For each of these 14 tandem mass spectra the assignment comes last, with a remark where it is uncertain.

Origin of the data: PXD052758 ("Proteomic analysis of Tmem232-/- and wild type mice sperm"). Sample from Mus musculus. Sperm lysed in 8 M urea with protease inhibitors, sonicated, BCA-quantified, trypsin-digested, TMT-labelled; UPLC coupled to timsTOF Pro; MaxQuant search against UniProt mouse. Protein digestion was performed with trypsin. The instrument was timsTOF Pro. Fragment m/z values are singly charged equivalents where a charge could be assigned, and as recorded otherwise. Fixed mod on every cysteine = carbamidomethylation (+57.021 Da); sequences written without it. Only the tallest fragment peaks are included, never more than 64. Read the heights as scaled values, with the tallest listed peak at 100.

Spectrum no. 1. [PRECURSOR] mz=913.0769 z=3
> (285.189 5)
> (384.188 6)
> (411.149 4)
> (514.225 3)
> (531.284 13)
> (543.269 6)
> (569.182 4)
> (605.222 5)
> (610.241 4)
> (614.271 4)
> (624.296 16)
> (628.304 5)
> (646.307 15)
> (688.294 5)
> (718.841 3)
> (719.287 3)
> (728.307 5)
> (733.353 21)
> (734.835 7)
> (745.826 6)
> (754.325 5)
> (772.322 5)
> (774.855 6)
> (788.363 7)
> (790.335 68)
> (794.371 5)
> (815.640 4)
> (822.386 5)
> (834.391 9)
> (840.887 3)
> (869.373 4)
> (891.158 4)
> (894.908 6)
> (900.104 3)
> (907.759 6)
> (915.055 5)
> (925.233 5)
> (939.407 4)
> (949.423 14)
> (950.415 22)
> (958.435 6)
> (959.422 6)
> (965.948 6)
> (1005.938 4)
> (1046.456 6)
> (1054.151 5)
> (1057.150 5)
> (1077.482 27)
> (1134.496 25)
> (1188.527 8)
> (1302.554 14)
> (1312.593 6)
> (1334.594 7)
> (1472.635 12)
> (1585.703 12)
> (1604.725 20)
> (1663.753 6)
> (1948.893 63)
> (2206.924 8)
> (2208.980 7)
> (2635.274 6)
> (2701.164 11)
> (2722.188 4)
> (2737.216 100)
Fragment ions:
m/z 531.284: y5
m/z 646.307: y6
m/z 733.353: y7
m/z 834.391: y8
m/z 949.423: y9
m/z 1077.482: y10
m/z 1134.496: y11
m/z 624.296: y12++
m/z 1334.594: y13
m/z 790.335: b7
m/z 958.435: b9
m/z 1302.554: b12
m/z 745.826: b14++
m/z 894.908: b17++
m/z 1046.456: b20++
m/z 2206.924: b21
m/z 628.304: y6-H2O
m/z 965.948: y19-NH3++
m/z 514.225: b5-NH3
m/z 772.322: b7-H2O
m/z 869.373: b8-H2O
m/z 1472.635: b14-H2O
m/z 1585.703: b15-H2O
m/z 2737.216: prec
m/z 384.188: int PASQ
m/z 614.271: int PASQET
Candidate: GKEESCVPASQETSLGQDTSDPASTR
Conf.: high
Other candidates: none
PTMs: only the fixed ones | Molecular formula: C108H177N33O48S | Intensity explained: 60% | Cleavages seen: 12 of 25

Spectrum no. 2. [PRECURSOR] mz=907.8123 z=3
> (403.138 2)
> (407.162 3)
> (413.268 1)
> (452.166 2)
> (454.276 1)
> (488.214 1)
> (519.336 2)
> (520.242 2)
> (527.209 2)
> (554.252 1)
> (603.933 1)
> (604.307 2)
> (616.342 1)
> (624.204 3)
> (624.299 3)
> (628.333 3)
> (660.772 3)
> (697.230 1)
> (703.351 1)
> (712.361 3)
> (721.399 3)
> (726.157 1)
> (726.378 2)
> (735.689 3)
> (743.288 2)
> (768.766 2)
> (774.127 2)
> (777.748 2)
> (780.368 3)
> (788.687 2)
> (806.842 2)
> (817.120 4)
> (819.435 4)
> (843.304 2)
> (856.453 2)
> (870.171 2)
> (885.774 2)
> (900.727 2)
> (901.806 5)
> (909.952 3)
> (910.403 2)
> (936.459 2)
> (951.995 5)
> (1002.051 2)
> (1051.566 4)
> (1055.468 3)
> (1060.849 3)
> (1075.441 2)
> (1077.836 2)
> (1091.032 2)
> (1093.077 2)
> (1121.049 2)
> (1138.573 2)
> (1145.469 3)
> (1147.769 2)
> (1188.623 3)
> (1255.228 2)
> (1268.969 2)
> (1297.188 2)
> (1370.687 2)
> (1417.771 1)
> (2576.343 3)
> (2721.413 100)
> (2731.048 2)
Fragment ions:
m/z 628.333: y12++
m/z 726.378: y14++
m/z 951.995: y18++
m/z 407.162: b4
m/z 520.242: b5
m/z 819.435: b8
m/z 1138.573: b22++
m/z 1093.077: y21-NH3++
m/z 1297.188: y25-NH3++
m/z 703.351: b7-NH3
m/z 901.806: prec-H2O+++
m/z 2721.413: prec
Candidate: (-17.03)-QGTHITVVAHSRPVGHCLEAAAVLSK
Conf.: low
Other candidates: none

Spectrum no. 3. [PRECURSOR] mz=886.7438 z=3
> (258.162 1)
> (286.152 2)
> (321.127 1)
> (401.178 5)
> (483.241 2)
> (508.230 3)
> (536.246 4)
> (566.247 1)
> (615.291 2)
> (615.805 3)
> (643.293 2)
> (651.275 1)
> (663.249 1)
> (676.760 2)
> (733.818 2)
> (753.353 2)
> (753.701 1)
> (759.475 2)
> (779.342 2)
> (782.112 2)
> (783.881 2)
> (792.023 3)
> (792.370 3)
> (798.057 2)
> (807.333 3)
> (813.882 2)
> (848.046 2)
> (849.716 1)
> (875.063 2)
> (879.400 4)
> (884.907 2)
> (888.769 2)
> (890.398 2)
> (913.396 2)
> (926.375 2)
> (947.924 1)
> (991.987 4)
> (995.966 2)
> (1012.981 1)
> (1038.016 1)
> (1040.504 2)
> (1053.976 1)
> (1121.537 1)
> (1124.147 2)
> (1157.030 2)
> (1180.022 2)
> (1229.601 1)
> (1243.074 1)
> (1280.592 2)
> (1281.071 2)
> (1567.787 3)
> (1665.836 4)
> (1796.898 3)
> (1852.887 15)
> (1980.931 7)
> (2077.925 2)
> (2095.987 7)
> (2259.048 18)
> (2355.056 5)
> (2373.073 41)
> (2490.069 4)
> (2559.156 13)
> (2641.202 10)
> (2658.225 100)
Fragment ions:
m/z 508.230: y4
m/z 1229.601: y12
m/z 615.291: y12++
m/z 783.881: y15++
m/z 1665.836: y16
m/z 1980.931: y19
m/z 753.353: y21+++
m/z 2373.073: y22
m/z 2559.156: y23
m/z 286.152: b2
m/z 401.178: b3
m/z 807.333: b6
m/z 890.398: b16++
m/z 2077.925: y20-NH3
m/z 2355.056: y22-H2O
m/z 258.162: a2
m/z 2658.225: prec
Candidate: VWDYNEGEVTHVGVGHSGNIMAMR
Conf.: high
Other candidates: none
PTMs: none | Molecular formula: C114H172N34O36S2 | Intensity explained: 59% | Cleavages seen: 10 of 23

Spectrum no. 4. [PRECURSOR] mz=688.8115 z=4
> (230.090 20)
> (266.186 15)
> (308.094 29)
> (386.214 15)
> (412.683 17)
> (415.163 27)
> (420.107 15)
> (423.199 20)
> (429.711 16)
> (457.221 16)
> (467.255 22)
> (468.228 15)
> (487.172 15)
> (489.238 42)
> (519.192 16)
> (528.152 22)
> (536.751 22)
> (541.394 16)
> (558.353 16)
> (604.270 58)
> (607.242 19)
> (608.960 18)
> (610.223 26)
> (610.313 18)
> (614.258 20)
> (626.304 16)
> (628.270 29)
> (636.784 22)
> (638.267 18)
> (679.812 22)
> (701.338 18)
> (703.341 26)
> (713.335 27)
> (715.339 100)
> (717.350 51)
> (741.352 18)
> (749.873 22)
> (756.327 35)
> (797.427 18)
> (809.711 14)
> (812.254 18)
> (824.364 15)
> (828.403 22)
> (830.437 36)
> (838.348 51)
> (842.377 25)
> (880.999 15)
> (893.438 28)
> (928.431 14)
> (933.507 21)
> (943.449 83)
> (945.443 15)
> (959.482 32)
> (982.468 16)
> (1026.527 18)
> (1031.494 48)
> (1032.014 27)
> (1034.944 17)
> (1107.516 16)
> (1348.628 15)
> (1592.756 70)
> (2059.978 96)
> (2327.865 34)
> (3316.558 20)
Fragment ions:
m/z 626.304: y4
m/z 713.335: y5
m/z 842.377: y6
m/z 1592.756: y13
m/z 2059.978: y17
m/z 824.364: y6-H2O
m/z 412.683: y6-H2O++
m/z 893.438: y15-NH3++
m/z 468.228: int PCPL
Candidate: FCQPCPCPLPHLANFAESCYRK
Conf.: high
Other candidates: none
PTMs: only the fixed ones | Molecular formula: C120H178N34O33S4 | Intensity explained: 18% | Cleavages seen: 5 of 21

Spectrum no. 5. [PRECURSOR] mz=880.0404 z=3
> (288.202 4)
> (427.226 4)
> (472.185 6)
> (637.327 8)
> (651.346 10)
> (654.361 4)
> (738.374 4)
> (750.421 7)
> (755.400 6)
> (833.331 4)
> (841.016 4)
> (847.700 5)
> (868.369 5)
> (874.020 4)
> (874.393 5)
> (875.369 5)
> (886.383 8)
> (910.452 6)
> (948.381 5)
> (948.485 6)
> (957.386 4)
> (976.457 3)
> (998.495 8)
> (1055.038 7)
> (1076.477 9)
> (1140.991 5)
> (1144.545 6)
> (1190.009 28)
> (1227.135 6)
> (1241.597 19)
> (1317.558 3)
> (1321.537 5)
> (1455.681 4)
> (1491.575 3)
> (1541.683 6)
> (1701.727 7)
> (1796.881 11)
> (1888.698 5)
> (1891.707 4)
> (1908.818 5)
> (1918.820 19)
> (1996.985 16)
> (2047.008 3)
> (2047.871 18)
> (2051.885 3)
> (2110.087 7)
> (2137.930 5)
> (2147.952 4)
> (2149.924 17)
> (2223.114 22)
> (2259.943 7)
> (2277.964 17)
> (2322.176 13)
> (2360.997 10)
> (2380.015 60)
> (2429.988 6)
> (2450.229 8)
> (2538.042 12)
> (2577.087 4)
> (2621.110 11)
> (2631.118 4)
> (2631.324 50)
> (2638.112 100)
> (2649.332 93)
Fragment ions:
m/z 651.346: y5
m/z 750.421: y6
m/z 910.452: y7
m/z 886.383: y14++
m/z 1918.820: y15
m/z 2047.871: y16
m/z 2277.964: y18
m/z 1190.009: y19++
m/z 1888.698: b15
m/z 2259.943: y18-H2O
m/z 2360.997: y19-H2O
m/z 472.185: b4-H2O
m/z 2638.112: prec
Candidate: VCTETEFACHSYNECVALEYR
Conf.: high
Other candidates: none
PTMs: only the fixed ones | Molecular formula: C111H164N30O39S3 | Intensity explained: 31% | Cleavages seen: 8 of 20

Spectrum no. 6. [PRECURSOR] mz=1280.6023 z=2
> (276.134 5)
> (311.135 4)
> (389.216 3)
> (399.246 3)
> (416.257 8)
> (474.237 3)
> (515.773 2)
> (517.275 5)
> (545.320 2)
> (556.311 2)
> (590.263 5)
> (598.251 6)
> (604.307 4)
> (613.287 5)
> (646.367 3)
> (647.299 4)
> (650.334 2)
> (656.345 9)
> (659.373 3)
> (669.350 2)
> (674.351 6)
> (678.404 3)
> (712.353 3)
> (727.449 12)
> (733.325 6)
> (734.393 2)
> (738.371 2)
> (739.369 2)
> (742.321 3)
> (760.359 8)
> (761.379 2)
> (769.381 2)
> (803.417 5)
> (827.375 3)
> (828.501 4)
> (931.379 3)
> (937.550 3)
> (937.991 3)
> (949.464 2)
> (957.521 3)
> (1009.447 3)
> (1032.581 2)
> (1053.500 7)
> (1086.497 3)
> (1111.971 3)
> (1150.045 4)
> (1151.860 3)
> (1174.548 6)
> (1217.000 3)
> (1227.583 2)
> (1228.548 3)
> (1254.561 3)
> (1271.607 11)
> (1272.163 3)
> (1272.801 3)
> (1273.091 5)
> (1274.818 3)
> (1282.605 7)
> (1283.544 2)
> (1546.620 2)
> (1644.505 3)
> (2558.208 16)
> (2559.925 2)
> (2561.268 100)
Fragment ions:
m/z 416.257: y3
m/z 727.449: y6
m/z 828.501: y7
m/z 957.521: y8
m/z 474.237: b4
m/z 674.351: b6
m/z 949.464: b8
m/z 656.345: b6-H2O
m/z 803.417: b7-H2O
m/z 1271.607: prec-H2O++
Candidate: LTQMSLFQYECDSETPTLQLR
Conf.: high
Other candidates: none
PTMs: only the fixed ones | Molecular formula: C110H174N28O38S2 | Intensity explained: 17% | Cleavages seen: 7 of 20

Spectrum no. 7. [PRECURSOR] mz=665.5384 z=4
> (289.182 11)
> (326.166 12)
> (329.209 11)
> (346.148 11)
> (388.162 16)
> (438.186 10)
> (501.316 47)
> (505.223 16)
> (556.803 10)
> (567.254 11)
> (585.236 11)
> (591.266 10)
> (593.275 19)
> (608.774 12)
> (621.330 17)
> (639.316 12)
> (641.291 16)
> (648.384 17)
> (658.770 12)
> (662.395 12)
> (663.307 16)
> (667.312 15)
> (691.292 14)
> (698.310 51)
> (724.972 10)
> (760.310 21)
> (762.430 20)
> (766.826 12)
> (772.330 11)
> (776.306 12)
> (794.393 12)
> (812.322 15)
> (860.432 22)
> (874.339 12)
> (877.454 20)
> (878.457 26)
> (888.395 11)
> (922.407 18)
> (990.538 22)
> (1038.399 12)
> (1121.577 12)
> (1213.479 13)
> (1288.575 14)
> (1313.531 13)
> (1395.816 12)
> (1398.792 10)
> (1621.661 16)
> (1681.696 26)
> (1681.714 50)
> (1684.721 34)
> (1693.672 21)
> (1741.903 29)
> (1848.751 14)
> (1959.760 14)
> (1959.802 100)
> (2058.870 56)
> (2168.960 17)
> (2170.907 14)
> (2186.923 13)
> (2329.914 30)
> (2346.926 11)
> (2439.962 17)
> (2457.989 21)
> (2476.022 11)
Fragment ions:
m/z 641.291: y5
m/z 698.310: y6
m/z 922.407: y8
m/z 1681.714: y14
m/z 1959.802: y16
m/z 2058.870: y17
m/z 2186.923: y18
m/z 2346.926: y19
m/z 766.826: y13-H2O++
m/z 2329.914: y19-NH3
m/z 2457.989: y20-NH3
Candidate: LAQCQVYDMRPEMDSHGMFGMR
Conf.: high
Other candidates: none
PTMs: only the fixed ones | Molecular formula: C110H171N33O34S5 | Intensity explained: 31% | Cleavages seen: 8 of 21

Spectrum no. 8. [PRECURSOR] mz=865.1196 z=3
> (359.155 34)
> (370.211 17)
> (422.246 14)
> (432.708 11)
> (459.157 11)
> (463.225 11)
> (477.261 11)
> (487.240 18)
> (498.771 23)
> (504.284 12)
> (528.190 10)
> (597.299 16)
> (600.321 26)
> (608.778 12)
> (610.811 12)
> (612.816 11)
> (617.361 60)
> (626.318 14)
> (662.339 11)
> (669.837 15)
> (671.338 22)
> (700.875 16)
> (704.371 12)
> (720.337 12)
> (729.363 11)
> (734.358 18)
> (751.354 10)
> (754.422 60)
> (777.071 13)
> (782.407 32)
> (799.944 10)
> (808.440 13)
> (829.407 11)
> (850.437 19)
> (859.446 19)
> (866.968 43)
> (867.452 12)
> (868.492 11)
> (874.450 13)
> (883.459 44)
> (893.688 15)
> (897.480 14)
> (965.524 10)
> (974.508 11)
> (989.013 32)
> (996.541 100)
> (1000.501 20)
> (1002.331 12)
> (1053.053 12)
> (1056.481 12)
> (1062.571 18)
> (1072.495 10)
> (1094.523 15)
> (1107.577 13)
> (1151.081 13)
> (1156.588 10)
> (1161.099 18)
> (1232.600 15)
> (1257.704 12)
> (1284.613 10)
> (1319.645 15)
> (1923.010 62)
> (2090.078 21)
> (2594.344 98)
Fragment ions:
m/z 504.284: y4
m/z 617.361: y5
m/z 754.422: y6
m/z 883.459: y7
m/z 996.541: y8
m/z 498.771: y8++
m/z 700.875: y12++
m/z 1923.010: y17
m/z 359.155: b3
m/z 671.338: b6
m/z 1094.523: b10
m/z 597.299: b11++
m/z 989.013: b18++
m/z 2090.078: b19
m/z 1053.053: y19-NH3++
m/z 1232.600: b12-H2O
m/z 1319.645: b13-H2O
m/z 734.358: b14-NH3++
m/z 1151.081: b21-H2O++
m/z 859.446: prec-NH3+++
m/z 370.211: int QLQ
Candidate: TEQLQAHATNVGSFLLEHLTQQK
Conf.: high
Other candidates: none
PTMs: none | Molecular formula: C113H181N33O37 | Intensity explained: 48% | Cleavages seen: 9 of 22

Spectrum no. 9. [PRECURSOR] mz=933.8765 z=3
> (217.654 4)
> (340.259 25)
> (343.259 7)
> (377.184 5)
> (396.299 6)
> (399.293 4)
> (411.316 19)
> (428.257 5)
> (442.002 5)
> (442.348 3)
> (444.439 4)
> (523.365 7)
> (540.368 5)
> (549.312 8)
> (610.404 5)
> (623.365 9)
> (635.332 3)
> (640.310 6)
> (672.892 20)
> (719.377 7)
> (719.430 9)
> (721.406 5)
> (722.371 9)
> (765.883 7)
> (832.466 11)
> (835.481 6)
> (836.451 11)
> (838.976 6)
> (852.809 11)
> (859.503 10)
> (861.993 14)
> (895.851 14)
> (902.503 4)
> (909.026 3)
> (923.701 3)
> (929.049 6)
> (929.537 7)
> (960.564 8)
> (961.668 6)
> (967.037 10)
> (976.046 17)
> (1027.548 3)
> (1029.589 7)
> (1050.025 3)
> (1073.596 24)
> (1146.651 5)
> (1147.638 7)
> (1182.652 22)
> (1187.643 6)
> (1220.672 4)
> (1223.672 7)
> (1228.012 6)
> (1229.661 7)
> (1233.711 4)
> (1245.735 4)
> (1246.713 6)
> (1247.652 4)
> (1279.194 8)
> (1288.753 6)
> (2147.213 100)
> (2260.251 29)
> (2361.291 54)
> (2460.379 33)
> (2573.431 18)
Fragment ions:
m/z 428.257: y4
m/z 719.377: y7
m/z 832.466: y8
m/z 960.564: y9
m/z 1146.651: y10
m/z 623.365: y11++
m/z 672.892: y12++
m/z 1073.596: y19++
m/z 2260.251: y20
m/z 2361.291: y21
m/z 2460.379: y22
m/z 2573.431: y23
m/z 340.259: b3
m/z 540.368: b5
m/z 909.026: y16-H2O++
m/z 967.037: y17-NH3++
Candidate: IIIVTNPVDILTYVVWKISGFPVGR
Conf.: very high
Other candidates: none
PTMs: none | Molecular formula: C135H215N31O33 | Intensity explained: 38% | Cleavages seen: 12 of 24

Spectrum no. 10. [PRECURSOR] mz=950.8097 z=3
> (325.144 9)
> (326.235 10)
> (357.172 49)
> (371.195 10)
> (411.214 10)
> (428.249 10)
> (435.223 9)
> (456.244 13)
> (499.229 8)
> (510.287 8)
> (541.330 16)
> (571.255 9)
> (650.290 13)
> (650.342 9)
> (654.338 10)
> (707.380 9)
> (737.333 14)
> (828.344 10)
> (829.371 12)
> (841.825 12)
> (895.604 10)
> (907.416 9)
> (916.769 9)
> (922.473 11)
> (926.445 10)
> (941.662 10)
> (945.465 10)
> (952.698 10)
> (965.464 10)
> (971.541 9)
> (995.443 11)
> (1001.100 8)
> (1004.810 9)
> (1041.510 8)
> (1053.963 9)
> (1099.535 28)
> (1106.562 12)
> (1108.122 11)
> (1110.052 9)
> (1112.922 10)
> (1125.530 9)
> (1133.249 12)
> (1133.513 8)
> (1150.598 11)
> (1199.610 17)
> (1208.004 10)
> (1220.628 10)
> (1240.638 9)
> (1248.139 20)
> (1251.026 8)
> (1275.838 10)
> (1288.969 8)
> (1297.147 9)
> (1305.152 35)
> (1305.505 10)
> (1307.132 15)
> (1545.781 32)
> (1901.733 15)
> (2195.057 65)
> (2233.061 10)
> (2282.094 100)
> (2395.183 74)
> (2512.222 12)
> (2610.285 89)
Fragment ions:
m/z 650.342: y5
m/z 1220.628: y11
m/z 1545.781: y14
m/z 2195.057: y20
m/z 2282.094: y21
m/z 2395.183: y22
m/z 1305.152: y24++
m/z 357.172: b3
m/z 456.244: b4
m/z 922.473: b18++
m/z 428.249: a4
m/z 371.195: int LEQ
m/z 650.290: int PENAHT
Candidate: LQDVLSPENAHTPVEAAADELEQFVK
Conf.: high
Other candidates: none
PTMs: none | Molecular formula: C125H196N32O44 | Intensity explained: 41% | Cleavages seen: 9 of 25

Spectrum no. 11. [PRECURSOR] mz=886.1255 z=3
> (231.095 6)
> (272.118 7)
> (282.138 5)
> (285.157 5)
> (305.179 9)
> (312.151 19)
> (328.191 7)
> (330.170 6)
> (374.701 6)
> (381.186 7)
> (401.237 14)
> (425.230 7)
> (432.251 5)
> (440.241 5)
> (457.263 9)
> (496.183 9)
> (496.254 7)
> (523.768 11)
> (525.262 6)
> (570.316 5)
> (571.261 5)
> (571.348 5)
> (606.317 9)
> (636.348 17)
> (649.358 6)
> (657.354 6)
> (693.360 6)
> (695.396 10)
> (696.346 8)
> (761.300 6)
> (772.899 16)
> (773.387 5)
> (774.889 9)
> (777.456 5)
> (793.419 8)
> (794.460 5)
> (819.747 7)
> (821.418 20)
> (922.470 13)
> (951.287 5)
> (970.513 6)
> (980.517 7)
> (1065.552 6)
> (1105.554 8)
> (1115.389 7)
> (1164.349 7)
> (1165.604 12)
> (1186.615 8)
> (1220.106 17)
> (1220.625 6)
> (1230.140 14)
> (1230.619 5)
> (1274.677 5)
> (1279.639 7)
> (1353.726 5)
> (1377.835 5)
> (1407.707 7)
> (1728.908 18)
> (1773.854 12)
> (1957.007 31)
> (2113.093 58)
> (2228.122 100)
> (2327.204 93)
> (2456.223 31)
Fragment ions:
m/z 636.348: y5
m/z 821.418: y7
m/z 1407.707: y13
m/z 772.899: y14++
m/z 1728.908: y16
m/z 922.470: y17++
m/z 1957.007: y18
m/z 2113.093: y20
m/z 2228.122: y21
m/z 2327.204: y22
m/z 2456.223: y23
m/z 330.170: b3
m/z 970.513: y18-NH3++
m/z 1105.554: y21-H2O++
m/z 1220.106: y23-NH3++
m/z 312.151: b3-H2O
m/z 381.186: int HGSV
m/z 401.237: int SVLT
Candidate: VTEVDGVLDALHGSVLTEGQYQAVR
Conf.: high
Other candidates: none
PTMs: none | Molecular formula: C115H186N32O40 | Intensity explained: 60% | Cleavages seen: 11 of 24

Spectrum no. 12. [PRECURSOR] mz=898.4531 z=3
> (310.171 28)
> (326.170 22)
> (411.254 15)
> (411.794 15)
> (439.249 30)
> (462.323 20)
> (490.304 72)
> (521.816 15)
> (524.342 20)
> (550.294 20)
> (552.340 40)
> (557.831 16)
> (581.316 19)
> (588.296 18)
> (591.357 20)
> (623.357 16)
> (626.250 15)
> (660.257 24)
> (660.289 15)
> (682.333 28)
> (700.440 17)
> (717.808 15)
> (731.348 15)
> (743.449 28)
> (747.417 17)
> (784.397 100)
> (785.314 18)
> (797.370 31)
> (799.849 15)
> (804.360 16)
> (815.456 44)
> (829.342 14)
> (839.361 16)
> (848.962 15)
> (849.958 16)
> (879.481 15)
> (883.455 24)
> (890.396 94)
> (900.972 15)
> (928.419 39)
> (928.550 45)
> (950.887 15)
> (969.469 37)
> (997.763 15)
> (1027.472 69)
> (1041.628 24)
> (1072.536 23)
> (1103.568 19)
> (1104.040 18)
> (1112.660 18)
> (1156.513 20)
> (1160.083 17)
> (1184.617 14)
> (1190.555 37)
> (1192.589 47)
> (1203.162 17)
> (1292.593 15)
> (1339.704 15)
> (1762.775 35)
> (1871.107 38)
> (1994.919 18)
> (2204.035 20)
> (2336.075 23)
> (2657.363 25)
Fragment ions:
m/z 310.171: y2
m/z 682.333: y5
m/z 797.370: y6
m/z 928.419: y7
m/z 1027.472: y8
m/z 1156.513: y9
m/z 660.289: y10++
m/z 717.808: y11++
m/z 2204.035: y18
m/z 490.304: b4
m/z 700.440: b6
m/z 815.456: b7
m/z 928.550: b8
m/z 1041.628: b9
m/z 1112.660: b10
m/z 1192.589: b20++
m/z 550.294: y4-NH3
m/z 326.170: int PID
m/z 552.340: int PIDLL
Candidate: KFTIPIDLLAFDYEVMDDKEYK
Conf.: very high
Other candidates: none
PTMs: none | Molecular formula: C126H189N25O38S | Intensity explained: 37% | Cleavages seen: 14 of 21

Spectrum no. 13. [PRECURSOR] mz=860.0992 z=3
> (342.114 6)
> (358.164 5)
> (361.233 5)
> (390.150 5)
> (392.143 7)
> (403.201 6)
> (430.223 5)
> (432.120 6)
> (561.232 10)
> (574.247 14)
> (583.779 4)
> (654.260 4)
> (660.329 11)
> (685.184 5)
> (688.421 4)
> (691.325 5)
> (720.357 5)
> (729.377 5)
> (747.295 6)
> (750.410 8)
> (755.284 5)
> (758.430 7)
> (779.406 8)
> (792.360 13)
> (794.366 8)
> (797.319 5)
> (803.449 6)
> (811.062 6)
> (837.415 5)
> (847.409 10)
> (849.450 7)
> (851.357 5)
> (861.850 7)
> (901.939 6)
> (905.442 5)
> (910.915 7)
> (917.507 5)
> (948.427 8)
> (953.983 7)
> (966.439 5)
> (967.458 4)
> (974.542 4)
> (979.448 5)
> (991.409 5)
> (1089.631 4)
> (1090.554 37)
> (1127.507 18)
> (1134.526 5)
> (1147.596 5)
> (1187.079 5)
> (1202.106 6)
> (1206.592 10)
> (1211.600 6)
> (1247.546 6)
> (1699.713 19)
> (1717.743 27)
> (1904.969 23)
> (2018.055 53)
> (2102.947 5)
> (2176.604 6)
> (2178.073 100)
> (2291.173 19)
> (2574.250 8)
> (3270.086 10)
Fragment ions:
m/z 688.421: y6
m/z 803.449: y7
m/z 1904.969: y17
m/z 2018.055: y18
m/z 2178.073: y19
m/z 2291.173: y20
m/z 561.232: b5
m/z 1202.106: y21-NH3++
Candidate: ASEICLDDVATTEKELDTVEVLK
Conf.: high
Other candidates: none
PTMs: only the fixed ones | Molecular formula: C109H184N26O43S | Intensity explained: 34% | Cleavages seen: 6 of 22

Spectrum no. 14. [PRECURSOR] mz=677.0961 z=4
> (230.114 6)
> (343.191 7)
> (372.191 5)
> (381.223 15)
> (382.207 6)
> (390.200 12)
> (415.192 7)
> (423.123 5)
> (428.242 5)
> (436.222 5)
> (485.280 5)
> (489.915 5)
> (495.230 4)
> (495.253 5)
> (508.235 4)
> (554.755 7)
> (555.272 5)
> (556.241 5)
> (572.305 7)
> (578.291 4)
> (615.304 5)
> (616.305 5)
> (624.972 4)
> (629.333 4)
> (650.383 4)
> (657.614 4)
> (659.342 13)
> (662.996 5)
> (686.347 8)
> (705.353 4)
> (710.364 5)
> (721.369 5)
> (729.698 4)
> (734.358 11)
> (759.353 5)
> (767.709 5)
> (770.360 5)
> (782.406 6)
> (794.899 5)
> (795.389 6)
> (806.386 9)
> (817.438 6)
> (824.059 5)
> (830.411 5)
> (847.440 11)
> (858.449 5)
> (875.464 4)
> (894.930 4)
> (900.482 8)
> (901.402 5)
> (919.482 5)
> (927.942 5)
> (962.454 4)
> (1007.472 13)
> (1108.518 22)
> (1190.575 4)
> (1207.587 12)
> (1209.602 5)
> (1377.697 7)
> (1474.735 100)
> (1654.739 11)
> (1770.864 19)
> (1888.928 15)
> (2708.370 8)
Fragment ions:
m/z 381.223: y3
m/z 734.358: y6
m/z 847.440: y7
m/z 1007.472: y8
m/z 1108.518: y9
m/z 554.755: y9++
m/z 1207.587: y10
m/z 1377.697: y12
m/z 1474.735: y13
m/z 794.899: y14++
m/z 830.411: y15++
m/z 1888.928: y17
m/z 390.200: b3
m/z 817.438: b7
m/z 495.230: y8-H2O++
m/z 1190.575: y10-NH3
m/z 1770.864: y16-NH3
m/z 372.191: b3-H2O
m/z 485.280: b4-H2O
m/z 572.305: b5-H2O
m/z 686.347: b6-H2O
m/z 900.482: b8-H2O
m/z 230.114: int TQ
m/z 382.207: int NPGI
m/z 415.192: int TQAN
Candidate: EIFISNITQANPGIVTCLESHPHK
Conf.: very high
Other candidates: none
PTMs: only the fixed ones | Molecular formula: C119H189N33O37S | Intensity explained: 60% | Cleavages seen: 12 of 23